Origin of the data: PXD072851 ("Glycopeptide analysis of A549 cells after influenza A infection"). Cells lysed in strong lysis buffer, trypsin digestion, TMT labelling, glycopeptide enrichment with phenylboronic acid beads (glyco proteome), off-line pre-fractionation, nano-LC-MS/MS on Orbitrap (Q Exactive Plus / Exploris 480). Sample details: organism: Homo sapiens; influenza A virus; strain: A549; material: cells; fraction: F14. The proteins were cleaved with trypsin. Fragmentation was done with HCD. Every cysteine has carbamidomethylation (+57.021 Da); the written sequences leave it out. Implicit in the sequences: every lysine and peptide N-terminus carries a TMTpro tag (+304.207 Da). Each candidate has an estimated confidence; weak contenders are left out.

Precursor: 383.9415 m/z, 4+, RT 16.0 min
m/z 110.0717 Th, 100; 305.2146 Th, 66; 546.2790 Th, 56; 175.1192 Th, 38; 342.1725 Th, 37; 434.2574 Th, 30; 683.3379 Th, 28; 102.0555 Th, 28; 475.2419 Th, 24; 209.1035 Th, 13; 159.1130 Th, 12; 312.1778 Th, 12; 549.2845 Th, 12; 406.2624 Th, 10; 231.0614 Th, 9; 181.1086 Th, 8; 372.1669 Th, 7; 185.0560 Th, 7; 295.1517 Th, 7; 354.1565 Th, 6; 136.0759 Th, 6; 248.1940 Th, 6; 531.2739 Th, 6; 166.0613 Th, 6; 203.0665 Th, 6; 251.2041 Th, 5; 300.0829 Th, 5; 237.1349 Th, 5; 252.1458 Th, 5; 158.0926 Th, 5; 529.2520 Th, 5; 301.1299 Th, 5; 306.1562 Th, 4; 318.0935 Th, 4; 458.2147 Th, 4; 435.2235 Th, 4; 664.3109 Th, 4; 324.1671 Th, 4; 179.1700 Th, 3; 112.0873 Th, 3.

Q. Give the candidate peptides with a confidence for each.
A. EDDSVHAYHR
Match probability: 0.99

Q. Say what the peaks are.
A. 102.0555: imm(E), 110.0717: imm(H), 112.0873: imm(R-NH3), 136.0759: imm(Y), 158.0926: y1-NH3, 175.1192: y1, 181.1086: HA-CO internal, 185.0560: DS-H2O internal, 203.0665: DS internal, 209.1035: HA internal, 231.0614: DD internal, 237.1349: VH internal, 295.1517: y2-NH3, 300.0829: DDS-H2O internal, 301.1299: YH internal, 305.2146: cleaved tag, 306.1562: SVH-H2O internal, 312.1778: y2, 318.0935: DDS internal, 324.1671: SVH internal, 342.1725: y5++, 372.1669: HAY internal, 406.2624: a1, 434.2574: b1, 435.2235: y7++, 458.2147: y3-NH3, 475.2419: y3, 529.2520: y4-NH3, 531.2739: b2-H2O, 546.2790: y4, 549.2845: b2, 664.3109: b3, 683.3379: y5

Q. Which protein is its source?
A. Endonuclease G, mitochondrial (ENDOG, Q14249, Homo sapiens), residues 117 to 126.

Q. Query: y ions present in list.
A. y1, y2, y3, y4, y5 and y7.

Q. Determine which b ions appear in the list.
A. b1, b2 and b3.